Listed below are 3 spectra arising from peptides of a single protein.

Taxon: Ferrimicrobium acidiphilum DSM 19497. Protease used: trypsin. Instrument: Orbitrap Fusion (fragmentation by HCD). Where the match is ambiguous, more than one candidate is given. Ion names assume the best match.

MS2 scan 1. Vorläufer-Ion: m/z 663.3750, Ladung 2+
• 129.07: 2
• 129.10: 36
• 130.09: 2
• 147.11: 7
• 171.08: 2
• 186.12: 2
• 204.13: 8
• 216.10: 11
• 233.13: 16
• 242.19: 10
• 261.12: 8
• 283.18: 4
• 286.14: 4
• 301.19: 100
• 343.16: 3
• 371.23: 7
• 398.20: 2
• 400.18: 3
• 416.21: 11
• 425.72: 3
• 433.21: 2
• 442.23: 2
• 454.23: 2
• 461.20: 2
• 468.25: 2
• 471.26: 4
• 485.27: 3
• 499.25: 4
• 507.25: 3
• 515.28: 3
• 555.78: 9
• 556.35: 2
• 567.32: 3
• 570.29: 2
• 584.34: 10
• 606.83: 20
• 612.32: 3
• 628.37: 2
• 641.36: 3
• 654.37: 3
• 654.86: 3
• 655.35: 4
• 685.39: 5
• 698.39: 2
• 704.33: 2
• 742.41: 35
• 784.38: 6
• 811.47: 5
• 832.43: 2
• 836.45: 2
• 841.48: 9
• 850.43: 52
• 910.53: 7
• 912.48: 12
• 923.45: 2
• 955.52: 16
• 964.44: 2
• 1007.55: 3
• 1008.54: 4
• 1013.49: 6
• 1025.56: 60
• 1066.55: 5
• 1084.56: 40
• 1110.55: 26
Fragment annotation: 147.11 [y1], 204.13 [y2], 301.19 [y3], 416.21 [y4], 515.28 [y5], 628.37 [y6], 685.39 [y7], 742.41 [y8], 841.48 [y9], 955.52 [y10], 1084.56 [y11], 606.83 [y12 2+], 242.19 [b2], 371.23 [b3], 485.27 [b4], 584.34 [b5], 641.36 [b6], 698.39 [b7], 811.47 [b8], 910.53 [b9], 1025.56 [b10], 129.10 [y1-H2O], 130.09 [y1-NH3], 186.12 [y2-H2O], 283.18 [y3-H2O], 398.20 [y4-H2O], 1066.55 [y11-H2O], 468.25 [b4-NH3], 567.32 [b5-NH3], 1007.55 [b10-H2O], 1008.54 [b10-NH3], 556.35 [a5], 654.37 [parent-H2O 2+], 654.86 [parent-NH3 2+], 343.16 [internal ENV], 400.18 [internal ENVG], 471.26 [internal KENV]
Call: IKENVGGLVDPGK
P(correct): 99%

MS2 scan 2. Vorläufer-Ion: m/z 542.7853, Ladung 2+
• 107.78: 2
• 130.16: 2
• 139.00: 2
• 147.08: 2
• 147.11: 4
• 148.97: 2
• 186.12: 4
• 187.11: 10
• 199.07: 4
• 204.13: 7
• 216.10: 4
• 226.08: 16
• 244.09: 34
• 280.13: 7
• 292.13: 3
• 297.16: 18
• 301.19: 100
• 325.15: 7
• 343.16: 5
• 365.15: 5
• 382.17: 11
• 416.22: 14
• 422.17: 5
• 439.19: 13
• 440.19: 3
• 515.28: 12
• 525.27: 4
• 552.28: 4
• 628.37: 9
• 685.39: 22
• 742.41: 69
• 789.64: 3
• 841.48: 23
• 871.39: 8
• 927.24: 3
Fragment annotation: 147.11 [y1], 204.13 [y2], 301.19 [y3], 416.22 [y4], 515.28 [y5], 628.37 [y6], 685.39 [y7], 742.41 [y8], 841.48 [y9], 244.09 [b2], 343.16 [b3], 186.12 [y2-H2O], 187.11 [y2-NH3], 226.08 [b2-H2O], 325.15 [b3-H2O], 382.17 [b4-H2O], 439.19 [b5-H2O], 552.28 [b6-H2O], 216.10 [a2]
Call: ENVGGLVDPGK
P(correct): 99%

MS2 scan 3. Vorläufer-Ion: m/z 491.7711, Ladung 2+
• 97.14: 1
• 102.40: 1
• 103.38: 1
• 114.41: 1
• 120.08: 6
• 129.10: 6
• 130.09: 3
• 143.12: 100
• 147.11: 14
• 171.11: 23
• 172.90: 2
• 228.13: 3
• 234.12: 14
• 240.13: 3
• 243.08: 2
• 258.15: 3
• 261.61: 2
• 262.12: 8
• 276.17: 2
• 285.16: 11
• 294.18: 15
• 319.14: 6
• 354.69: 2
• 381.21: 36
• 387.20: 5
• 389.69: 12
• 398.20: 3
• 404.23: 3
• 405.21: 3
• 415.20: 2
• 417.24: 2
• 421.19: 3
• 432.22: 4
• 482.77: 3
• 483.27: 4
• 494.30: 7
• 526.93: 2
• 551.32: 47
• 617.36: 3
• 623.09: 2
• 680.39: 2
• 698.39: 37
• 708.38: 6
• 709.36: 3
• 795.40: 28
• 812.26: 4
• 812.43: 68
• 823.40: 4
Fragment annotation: 147.11 [y1], 294.18 [y2], 381.21 [y3], 494.30 [y4], 551.32 [y5], 698.39 [y6], 812.43 [y7], 171.11 [b2], 285.16 [b3], 432.22 [b4], 129.10 [y1-H2O], 130.09 [y1-NH3], 276.17 [y2-H2O], 680.39 [y6-H2O], 795.40 [y7-NH3], 398.20 [y7-NH3 2+], 415.20 [b4-NH3], 143.12 [a2], 404.23 [a4], 482.77 [parent-H2O 2+], 228.13 [internal LN], 234.12 [internal NF-CO], 240.13 [internal GIS-H2O], 258.15 [internal GIS], 262.12 [internal NF], 319.14 [internal NFG], 405.21 [internal FGIS], 120.08 [immonium F]
Call: GLNFGISFK
P(correct): 99%

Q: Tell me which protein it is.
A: Protein-export membrane protein SecF (secF, A0A0D8FY72).

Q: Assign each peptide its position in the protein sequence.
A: GLNFGISFK (72-80), IKENVGGLVDPGK (250-262), ENVGGLVDPGK (252-262).

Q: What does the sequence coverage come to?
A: Of 365 residues, they cover 22 (6%).